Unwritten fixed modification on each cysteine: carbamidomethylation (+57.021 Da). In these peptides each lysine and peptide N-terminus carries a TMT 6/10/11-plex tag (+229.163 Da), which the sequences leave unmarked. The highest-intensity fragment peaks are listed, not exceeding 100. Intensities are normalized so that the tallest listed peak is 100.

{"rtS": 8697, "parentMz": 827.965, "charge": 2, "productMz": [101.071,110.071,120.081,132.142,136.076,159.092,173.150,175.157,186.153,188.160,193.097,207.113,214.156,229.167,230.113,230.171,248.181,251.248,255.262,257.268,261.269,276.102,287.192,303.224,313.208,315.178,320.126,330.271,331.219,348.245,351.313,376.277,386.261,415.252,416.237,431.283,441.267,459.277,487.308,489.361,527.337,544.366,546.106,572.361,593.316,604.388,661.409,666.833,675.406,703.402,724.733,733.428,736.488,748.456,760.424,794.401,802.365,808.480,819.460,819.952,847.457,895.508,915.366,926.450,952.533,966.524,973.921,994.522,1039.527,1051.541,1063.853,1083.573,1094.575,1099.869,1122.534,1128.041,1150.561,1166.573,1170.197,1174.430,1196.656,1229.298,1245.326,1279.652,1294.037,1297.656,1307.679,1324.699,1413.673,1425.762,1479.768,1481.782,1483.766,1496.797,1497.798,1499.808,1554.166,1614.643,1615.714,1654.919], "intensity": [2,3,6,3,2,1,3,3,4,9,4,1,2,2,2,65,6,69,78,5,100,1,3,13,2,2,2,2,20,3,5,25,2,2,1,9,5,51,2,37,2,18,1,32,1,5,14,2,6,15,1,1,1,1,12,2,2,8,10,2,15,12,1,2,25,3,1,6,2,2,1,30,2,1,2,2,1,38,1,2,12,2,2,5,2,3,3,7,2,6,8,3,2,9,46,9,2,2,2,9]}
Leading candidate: TQIMGSFGDLK
Assignment confidence: very high, 99%
Modified residues: only the fixed ones; Chemical formula: C68[13C]8H125N15[15N]2O21S; Bonds covered: 10 of 10; Taxon: Mytilus galloprovincialis; Observed mass: 1653.915 Da
Peaks accounted for:
376.277 → y1+
489.361 → y2+
604.388 → y3+
661.409 → y4+
808.480 → y5+
895.508 → y6+
952.533 → y7+
1083.573 → y8+
1196.656 → y9+
331.219 → b1+
459.277 → b2+
572.361 → b3+
703.402 → b4+
760.424 → b5+
847.457 → b6+
994.522 → b7+
1051.541 → b8+
1166.573 → b9+
1279.652 → b10+
1307.679 → y10-NH3+
441.267 → b2-H2O+
303.224 → a1+
431.283 → a2+
544.366 → a3+
675.406 → a4+
966.524 → a7+
819.460 → prec-NH3++
1654.919 → prec+
276.102 → int MGS
320.126 → int FGD
101.071 → imm. Q
120.081 → imm. F
230.171 → intact tag

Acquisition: The sample derives from Mytilus galloprovincialis. Sample details: run type: fraction series; material: gills; mixed conditions: control, solvent control (acetone) and TDCPP 10 µg/L at 7 and 28 days; extract: high pH reversed-phase peptide fraction; fraction: fraction 7. Cleavage enzyme: trypsin. Spectra from LTQ Orbitrap Elite.